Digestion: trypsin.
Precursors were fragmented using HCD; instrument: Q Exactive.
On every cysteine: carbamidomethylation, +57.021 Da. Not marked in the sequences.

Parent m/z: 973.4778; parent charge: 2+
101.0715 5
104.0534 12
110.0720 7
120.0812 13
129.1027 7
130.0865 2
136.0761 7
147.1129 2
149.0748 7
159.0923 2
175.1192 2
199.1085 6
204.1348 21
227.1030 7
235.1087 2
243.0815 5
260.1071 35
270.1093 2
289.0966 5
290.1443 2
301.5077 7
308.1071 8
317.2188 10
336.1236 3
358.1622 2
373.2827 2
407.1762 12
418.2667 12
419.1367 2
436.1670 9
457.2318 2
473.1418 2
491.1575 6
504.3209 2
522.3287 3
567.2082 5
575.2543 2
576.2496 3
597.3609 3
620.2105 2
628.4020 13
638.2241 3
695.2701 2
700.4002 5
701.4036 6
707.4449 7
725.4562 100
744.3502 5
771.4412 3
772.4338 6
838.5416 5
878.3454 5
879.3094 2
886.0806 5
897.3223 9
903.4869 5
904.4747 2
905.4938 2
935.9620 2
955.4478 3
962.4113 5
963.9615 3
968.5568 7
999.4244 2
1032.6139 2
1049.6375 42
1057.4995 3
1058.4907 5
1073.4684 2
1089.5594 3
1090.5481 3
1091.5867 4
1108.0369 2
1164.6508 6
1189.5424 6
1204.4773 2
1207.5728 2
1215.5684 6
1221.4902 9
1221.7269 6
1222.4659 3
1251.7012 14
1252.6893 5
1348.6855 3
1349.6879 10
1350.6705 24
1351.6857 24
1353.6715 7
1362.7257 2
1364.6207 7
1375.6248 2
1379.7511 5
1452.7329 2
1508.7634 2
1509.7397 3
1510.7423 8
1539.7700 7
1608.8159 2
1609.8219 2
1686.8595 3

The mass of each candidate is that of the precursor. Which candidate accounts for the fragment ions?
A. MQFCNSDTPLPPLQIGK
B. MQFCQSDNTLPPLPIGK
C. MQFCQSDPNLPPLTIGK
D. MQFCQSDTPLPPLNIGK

Chosen: C (MQFCQSDPNLPPLTIGK). How many b and y ions does each candidate match? 9 for A, 14 for B, 19 for C and 14 for D.

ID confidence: 99%
Explained peaks:
immonium Q	101.0715
immonium M	104.0534
immonium F	120.0812
y1-H2O	129.1027
y1-NH3	130.0865
y1	147.1129
y2	204.1348
b2-NH3	243.0815
b2	260.1071
int(CQ)	289.0966
int(FC)	308.1071
y3	317.2188
b3	407.1762
y4	418.2667
int(QFC)	436.1670
int(CQSD)	491.1575
int(PPLTI)	522.3287
b4	567.2082
y6	628.4020
b5	695.2701
y7-H2O	707.4449
y7	725.4562
y8	838.5416
b7-H2O	879.3094
b7	897.3223
y10-NH3	1032.6139
y10	1049.6375
y11	1164.6508
b10-NH3	1204.4773
b10	1221.4902
y12	1251.7012
y13-NH3	1362.7257
y13	1379.7511
y14	1539.7700
y15	1686.8595